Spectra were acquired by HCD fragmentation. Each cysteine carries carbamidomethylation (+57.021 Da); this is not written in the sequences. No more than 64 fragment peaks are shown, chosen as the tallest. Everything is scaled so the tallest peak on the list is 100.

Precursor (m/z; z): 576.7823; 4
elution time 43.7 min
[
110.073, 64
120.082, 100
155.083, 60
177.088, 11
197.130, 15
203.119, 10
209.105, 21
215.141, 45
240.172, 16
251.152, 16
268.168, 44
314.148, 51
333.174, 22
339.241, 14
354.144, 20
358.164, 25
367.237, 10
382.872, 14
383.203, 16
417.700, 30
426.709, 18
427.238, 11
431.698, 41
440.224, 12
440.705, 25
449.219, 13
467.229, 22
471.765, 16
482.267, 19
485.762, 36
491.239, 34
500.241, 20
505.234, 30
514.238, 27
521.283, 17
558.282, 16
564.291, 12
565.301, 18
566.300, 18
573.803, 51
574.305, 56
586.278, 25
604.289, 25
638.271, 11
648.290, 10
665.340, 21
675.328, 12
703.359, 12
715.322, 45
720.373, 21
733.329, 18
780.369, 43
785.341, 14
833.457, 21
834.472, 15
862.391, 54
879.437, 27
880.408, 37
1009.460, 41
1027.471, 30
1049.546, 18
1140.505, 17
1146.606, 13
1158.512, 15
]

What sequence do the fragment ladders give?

The uncharged mass of the precursor at m/z 576.7823 (4+) is 2303.100 Da.

y fragments, read from the C-terminus, starting with one water and one proton (19.018):
y2 177.088: +158.070 = maybe A + S, or G + T; order not shown
y3 314.148: +137.060 = H
y4 427.238: +113.090 = L/I
y5 564.291: +137.053 = H
y6 665.340: +101.049 = T
y7 780.369: +115.029 = D
y8 879.437: +99.068 = V
y10 1049.546: +170.109 = maybe A + V, or G + L/I; order not shown
y11 1146.606: +97.060 = P
Between the last y ion and the whole peptide (MH+): 1157.50 = an unresolved gap

The b series is read from the N-terminus and starts from a proton (1.007):
b 467.229: +466.222 = an unresolved gap
b 604.289: +137.060 = H
b 733.329: +129.040 = E
b 880.408: +147.079 = F
b 1027.471: +147.063 = F
b 1158.512: +131.041 = M

Putting the steps together: [gap 466.222]HEFFMP[gap 170.109]VDTHLH[gap 158.070]. This is not a full sequence. Mass does not tell L from I, so L stands for either.

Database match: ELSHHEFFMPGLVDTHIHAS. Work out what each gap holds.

The gap of 466.222 is ELSH, calculated 466.218.
The gap of 170.109 is GL, calculated 170.106.
The gap of 158.070 is AS, calculated 158.069.
Calculated mass 2303.079 Da; observed 2303.100 Da.

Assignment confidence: confident
Annotation: 177.088 -> y2 +AS, 314.148 -> y3 +H, 427.238 -> y4 +I, 564.291 -> y5 +H, 665.340 -> y6 +T, 333.174 -> y6^2, 780.369 -> y7 +D, 879.437 -> y8 +V, 440.224 -> y8^2, 1049.546 -> y10 +GL, 1146.606 -> y11 +P, 573.803 -> y11^2, 382.872 -> y11^3, 467.229 -> b4, 604.289 -> b5 +H, 733.329 -> b6 +E, 880.408 -> b7 +F, 440.705 -> b7^2, 1027.471 -> b8 +F, 514.238 -> b8^2, 1158.512 -> b9 +M, 449.219 -> b4-H2O, 586.278 -> b5-H2O, 715.322 -> b6-H2O, 358.164 -> b6-H2O^2, 862.391 -> b7-H2O, 431.698 -> b7-H2O^2, 1009.460 -> b8-H2O, 505.234 -> b8-H2O^2, 1140.505 -> b9-H2O, 215.141 -> a2, 155.083 -> PG internal, 209.105 -> HA internal, 251.152 -> HI internal, 268.168 -> PGL internal, 354.144 -> DTH internal, 367.237 -> PGLV internal, 482.267 -> PGLVD internal, 110.073 -> imm H, 120.082 -> imm F, 383.203 -> y11^3 M+1, 574.305 -> y11^2 M+1